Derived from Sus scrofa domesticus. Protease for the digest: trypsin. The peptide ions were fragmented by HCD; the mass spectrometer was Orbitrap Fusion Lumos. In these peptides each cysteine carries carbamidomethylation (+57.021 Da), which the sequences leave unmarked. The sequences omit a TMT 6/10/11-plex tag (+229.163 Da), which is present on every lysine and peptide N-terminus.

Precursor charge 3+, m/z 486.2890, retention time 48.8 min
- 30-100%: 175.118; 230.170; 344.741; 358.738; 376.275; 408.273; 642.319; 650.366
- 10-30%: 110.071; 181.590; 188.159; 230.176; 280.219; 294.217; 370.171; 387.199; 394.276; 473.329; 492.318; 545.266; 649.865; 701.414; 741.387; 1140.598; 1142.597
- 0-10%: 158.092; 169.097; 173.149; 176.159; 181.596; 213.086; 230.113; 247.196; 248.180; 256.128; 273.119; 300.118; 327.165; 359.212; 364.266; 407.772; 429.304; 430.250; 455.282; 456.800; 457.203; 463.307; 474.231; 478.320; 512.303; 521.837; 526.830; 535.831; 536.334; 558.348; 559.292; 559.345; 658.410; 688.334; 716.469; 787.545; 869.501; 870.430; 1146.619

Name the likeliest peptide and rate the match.
KEVPASPDR
Estimated probability: 0.99

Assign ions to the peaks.
- 158.092: y1-NH3
- 175.118: y1
- 230.170: whole tag
- 256.128: PAS internal
- 273.119: y2-NH3
- 294.217: b1++
- 300.118: SPD internal
- 358.738: b2++
- 370.171: y3-NH3
- 387.199: y3
- 408.273: b3++
- 456.800: b4++
- 457.203: y4-NH3
- 474.231: y4
- 492.318: b5++
- 526.830: b6-H2O++
- 535.831: b6++
- 536.334: b6++ isotope
- 545.266: y5
- 642.319: y6
- 716.469: b2
- 741.387: y7
- 787.545: a3
- 870.430: y8

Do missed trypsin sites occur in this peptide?
Yes; the enzyme missed 1, after K1.